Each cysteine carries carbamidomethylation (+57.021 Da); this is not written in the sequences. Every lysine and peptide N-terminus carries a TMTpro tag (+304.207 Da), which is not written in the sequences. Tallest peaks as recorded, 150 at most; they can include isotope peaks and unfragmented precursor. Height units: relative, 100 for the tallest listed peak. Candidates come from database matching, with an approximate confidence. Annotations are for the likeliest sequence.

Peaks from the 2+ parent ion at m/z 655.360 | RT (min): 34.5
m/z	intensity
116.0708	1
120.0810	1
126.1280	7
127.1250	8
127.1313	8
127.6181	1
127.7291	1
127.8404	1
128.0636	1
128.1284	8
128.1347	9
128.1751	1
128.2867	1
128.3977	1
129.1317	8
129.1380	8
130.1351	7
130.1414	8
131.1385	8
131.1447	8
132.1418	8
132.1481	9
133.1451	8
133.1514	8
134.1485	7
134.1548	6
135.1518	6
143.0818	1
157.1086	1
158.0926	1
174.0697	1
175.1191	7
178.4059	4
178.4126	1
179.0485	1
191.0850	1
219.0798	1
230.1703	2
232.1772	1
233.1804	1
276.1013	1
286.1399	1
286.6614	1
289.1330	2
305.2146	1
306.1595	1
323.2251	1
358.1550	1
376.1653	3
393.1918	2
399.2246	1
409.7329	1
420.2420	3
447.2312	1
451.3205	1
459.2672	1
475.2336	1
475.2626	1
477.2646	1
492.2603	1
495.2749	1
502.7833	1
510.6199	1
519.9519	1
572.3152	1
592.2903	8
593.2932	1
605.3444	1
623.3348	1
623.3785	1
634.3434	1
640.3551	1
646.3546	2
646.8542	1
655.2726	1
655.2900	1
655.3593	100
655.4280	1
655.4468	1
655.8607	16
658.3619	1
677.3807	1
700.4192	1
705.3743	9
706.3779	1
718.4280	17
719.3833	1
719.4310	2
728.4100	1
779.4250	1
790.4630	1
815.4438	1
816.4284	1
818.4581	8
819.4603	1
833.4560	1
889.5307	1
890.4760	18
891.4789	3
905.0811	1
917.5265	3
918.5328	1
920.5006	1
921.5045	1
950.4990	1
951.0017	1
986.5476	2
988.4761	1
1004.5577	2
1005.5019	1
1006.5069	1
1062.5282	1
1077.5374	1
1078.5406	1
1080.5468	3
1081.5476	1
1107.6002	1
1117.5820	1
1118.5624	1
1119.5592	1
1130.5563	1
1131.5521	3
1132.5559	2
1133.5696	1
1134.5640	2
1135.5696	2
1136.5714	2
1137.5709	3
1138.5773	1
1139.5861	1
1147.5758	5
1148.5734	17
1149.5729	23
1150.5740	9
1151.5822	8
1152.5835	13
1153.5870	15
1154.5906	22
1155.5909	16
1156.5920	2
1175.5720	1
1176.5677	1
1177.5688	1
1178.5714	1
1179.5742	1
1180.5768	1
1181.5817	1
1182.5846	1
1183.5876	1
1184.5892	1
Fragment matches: y1 +R (175.1191) | y2 +M (306.1595) | y3 +S (393.1918) | y4 +V (492.2603) | y5 +I (605.3444) | y6 +L (718.4280) | y7 +D (833.4560) | y8 +G (890.4760) | b1 +D (420.2420) | b2 +G (477.2646) | b3 +D (592.2903) | b4 +L (705.3743) | b5 +I (818.4581) | b6 +V (917.5265) | b7 +S (1004.5577) | y1-18 (157.1086) | y1-17 (158.0926) | y2-17 (289.1330) | y3-17 (376.1653) | y4-17 (475.2336) | y6-18 (700.4192) | y7-18 (815.4438) | y7-17 (816.4284) | b7-18 (986.5476) | b8-18 (1117.5820) | a4 (677.3807) | a5 (790.4630) | a6 (889.5307) | parent-18^2 (646.3546) | parent^2 (655.3593) | int GDL (286.1399) | int GDLI (399.2246) | intact tag (305.2146) | reporter ion (126.1280) | reporter ion (127.1250) | reporter ion (127.1313) | reporter ion (128.1284) | reporter ion (128.1347) | reporter ion (129.1317) | reporter ion (129.1380) | reporter ion (130.1351) | reporter ion (130.1414) | reporter ion (131.1385) | reporter ion (131.1447) | reporter ion (132.1418) | reporter ion (132.1481) | reporter ion (133.1451) | reporter ion (133.1514) | reporter ion (134.1485) | reporter ion (134.1548) | reporter ion (135.1518) | b3 M+1 (593.2932) | parent-18^2 M+1 (646.8542) | parent^2 M+1 (655.8607) | b4 M+1 (706.3779) | y6 M+1 (719.4310) | b5 M+1 (819.4603) | y8 M+1 (891.4789) | b6 M+1 (918.5328)
Best match: DGDLIVSMR, probability 99%
Mods: only the fixed ones
Residues whose order the peaks leave open: none

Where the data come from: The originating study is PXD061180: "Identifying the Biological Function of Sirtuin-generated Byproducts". Sample origin: Homo sapiens. Experimental condition: strain: HCT116; material: cell lysate; extract: soluble fraction after 48-58 °C heat gradient; multiplexed treatments: water control, O-acetyl-ADP-ribose, ADP-ribose, nicotinamide, NAD, AMP (1 mM each). The digesting enzyme was trypsin. How were the spectra acquired? On Orbitrap Fusion Lumos, using HCD.